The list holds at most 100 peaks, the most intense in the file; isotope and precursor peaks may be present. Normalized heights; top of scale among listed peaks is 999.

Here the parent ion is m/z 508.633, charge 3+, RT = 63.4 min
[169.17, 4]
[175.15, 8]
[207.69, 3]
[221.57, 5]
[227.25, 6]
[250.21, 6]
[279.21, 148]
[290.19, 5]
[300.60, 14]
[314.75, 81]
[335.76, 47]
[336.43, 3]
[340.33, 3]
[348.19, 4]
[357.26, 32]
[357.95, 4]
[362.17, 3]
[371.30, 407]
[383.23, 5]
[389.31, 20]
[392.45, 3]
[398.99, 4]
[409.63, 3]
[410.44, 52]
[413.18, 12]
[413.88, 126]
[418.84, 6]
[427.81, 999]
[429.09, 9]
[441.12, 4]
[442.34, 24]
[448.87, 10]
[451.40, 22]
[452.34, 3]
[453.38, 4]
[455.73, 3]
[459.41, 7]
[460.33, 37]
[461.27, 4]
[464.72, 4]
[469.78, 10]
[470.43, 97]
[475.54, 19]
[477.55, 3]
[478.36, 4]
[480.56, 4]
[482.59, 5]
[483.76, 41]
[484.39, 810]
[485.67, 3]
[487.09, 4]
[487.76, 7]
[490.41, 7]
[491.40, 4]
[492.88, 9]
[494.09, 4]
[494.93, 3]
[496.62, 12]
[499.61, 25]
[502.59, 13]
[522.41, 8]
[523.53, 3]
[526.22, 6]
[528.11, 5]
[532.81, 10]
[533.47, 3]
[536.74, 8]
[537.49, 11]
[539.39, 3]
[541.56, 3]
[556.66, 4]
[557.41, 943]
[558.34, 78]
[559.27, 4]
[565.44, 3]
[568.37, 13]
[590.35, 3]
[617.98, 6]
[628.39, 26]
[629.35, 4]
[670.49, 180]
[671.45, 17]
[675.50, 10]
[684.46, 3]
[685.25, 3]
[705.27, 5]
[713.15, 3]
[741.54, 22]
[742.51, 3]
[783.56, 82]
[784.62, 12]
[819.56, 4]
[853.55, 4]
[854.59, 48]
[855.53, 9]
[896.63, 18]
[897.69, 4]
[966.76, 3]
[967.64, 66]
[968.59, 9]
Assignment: (+304.21)-HGELLLPAVDR, almost certain, 99%
Mods: a TMTpro tag on the N-terminus; Molecular formula: C62[13C]7H115N17[15N]2O19; Intensity explained: 83%; Cleavages seen: 6 of 10; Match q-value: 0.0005; From protein: tRNA (Adenosine(37)-N6)-threonylcarbamoyltransferase complex dimerization subunit type 1 TsaB (tsaB, A0A5P2AQ75); Location: 35-45; Protein's organism: Streptomyces venezuelae
Peak identities:
- y5++, 279.21
- b3++, 314.75
- y6++, 335.76
- b4++ or y3-H2O, 371.30
- y3, 389.31
- b5++, 427.81
- y4, 460.33
- y4 isotope, 461.27
- b6++, 484.39
- y5, 557.41
- y5 isotope, 558.34
- b3, 628.39
- b3 isotope, 629.35
- y6, 670.49
- y6 isotope, 671.45
- b4, 741.54
- b4 isotope, 742.51
- y7, 783.56
- y7 isotope, 784.62
- b5, 854.59
- b5 isotope, 855.53
- b6, 967.64
- b6 isotope, 968.59

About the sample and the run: Source species: Streptomyces venezuelae. Mycelium from 5-day agar colonies lysed (SDS, French press, boiling), methanol/chloroform precipitated, trypsin digested, TMT16plex (12 channels) labelled, pooled, high-pH reversed-phase fractionated, analysed on Orbitrap Eclipse with RTS. Recorded for this sample: strain: NRRL B-65442; material: mycelium from agar colonies; time: 5 days; mixed channels: wild type and mtrA deletion, each on MYM agar and R2YE agar; genome: NZ_CP018074.1. The peptides result from digestion with trypsin. Precursors were fragmented using CID; instrument: Orbitrap Eclipse. Expect fragment mass errors of up to 0.5 m/z.